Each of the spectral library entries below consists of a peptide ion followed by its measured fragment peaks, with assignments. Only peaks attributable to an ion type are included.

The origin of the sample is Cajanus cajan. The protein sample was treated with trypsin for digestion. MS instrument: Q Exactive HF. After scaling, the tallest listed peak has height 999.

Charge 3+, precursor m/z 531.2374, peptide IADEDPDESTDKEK
(130.087, 87) [y1-NH3]
(147.113, 98) [y1]
(157.134, 418) [a2]
(159.077, 111) [int AD-CO]
(185.092, 114) [int DP-CO]
(185.129, 148) [b2]
(187.072, 353) [int AD]
(199.072, 73) [int ES-H2O]
(213.087, 265) [int DP]
(217.082, 460) [int ES]
(244.130, 74) [int DK]
(245.077, 577) [int DE]
(342.129, 95) [int EDP]
(360.104, 275) [int DED]
(404.250, 367) [y3]
(431.143, 123) [int ADED]
(515.737, 78) [y9-H2O²⁺]
(519.278, 117) [y4]
(524.744, 997) [y9²⁺]
(620.326, 107) [y5]
(645.235, 228) [int PDESTD]
(707.356, 370) [y6]
(818.393, 109) [y7-H2O]
(836.403, 235) [y7]
(951.427, 433) [y8]
(1030.465, 125) [y9-H2O]
(1048.479, 999) [y9]
(1163.506, 96) [y10]
Match confidence: secure, 99%

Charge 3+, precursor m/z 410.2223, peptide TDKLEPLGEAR
(158.092, 116) [y1-NH3]
(159.076, 43) [int GE-CO]
(175.119, 240) [y1]
(187.071, 74) [int GE]
(189.087, 42) [a2]
(209.092, 49) [int EP-H2O]
(217.082, 43) [b2]
(227.103, 54) [int EP]
(229.129, 138) [y2-NH3]
(242.186, 29) [int KL]
(244.129, 16) [int DK]
(246.156, 588) [y2]
(258.108, 32) [int GEA]
(300.155, 26) [int LGE]
(321.682, 32) [y6²⁺]
(327.167, 41) [b3-H2O]
(340.185, 61) [int LEP]
(342.682, 49) [b6²⁺]
(345.177, 50) [b3]
(357.213, 28) [int DKL]
(371.228, 33) [int KLE]
(375.200, 63) [y3]
(415.193, 70) [y4-NH3]
(432.220, 999) [y4]
(440.250, 137) [b4-H2O]
(458.261, 104) [b4]
(468.246, 26) [int PLGEA]
(468.281, 61) [int KLEP]
(486.257, 24) [int DKLE]
(528.279, 28) [y5-NH3]
(545.304, 319) [y5]
(569.294, 61) [b5-H2O]
(587.303, 224) [b5]
(642.357, 178) [y6]
(684.356, 83) [b6]
(753.389, 36) [y7-H2O]
(771.399, 15) [y7]
Match confidence: secure, 99%

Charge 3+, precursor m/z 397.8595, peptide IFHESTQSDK
(130.086, 413) [y1-NH3]
(147.113, 401) [y1]
(249.098, 125) [int HE-H2O]
(257.140, 162) [int FH-CO]
(262.139, 121) [y2]
(267.110, 226) [int HE]
(285.135, 999) [int FH]
(349.171, 501) [y3]
(414.178, 245) [int FHE]
(460.205, 420) [y4-NH3]
(466.210, 193) [y8²⁺]
(665.316, 228) [y6]
(776.342, 129) [y7-H2O]
(794.354, 234) [y7]
Match confidence: secure, 99%